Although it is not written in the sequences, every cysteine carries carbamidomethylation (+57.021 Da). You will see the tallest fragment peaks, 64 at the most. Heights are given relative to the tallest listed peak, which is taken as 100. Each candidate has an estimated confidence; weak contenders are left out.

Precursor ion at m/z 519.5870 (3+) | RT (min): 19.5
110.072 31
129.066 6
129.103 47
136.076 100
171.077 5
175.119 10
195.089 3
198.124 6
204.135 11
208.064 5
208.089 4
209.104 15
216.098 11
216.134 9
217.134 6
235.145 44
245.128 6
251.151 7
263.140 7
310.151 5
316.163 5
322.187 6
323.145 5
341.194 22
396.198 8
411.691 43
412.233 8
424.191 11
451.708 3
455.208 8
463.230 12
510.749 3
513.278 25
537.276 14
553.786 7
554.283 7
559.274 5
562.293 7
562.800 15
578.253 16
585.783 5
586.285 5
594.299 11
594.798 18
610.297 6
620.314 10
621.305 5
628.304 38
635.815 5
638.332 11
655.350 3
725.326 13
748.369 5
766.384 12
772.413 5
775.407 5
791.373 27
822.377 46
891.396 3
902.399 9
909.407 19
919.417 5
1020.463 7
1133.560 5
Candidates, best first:
  TNAHLTQYDTAHGK (99%)
Modifications: none | Error: +0.8 ppm | Explained intensity: 57%
Peak annotations: imm Y (136.076) | y1-H2O (129.103) | y6 (628.304) | imm H (110.072) | y7 (791.373) | y5 (513.278) | y3 (341.194) | int. AH (209.104) | b5 (537.276) | b7 (766.384) | b2 (216.098) | b4 (424.191) | b6 (638.332) | y2 (204.135) | b6-H2O (620.314) | y8-NH3 (902.399) | y4 (412.233) | a4 (396.198) | y9 (1020.463) | int. HL (251.151) | y6-H2O (610.297) | int. AHL (322.187) | y8 (919.417) | b7-H2O (748.369) | b6-NH3 (621.305) | y11^2+ (635.815) | int. NAH (323.145) | y10 (1133.560) | int. TAH (310.151) | y9^2+ (510.749) | int. HG (195.089) | y8-NH3^2+ (451.708)

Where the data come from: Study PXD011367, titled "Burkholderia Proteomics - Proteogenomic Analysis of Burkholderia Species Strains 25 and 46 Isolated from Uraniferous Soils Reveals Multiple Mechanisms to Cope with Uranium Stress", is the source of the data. Sample source (organism): Burkholderia sp. H5.7(2011). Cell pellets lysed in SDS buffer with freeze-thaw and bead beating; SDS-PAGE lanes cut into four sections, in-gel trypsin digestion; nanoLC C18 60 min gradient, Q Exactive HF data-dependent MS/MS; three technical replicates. Conditions of this sample: strain: SRS-46; genome: SAMN08567954; material: cells; treatment: untreated (no uranium); dose: 0 µM uranium; time: 1 day; medium: 4 M medium with 0.04% yeast extract. Protein cleavage by trypsin.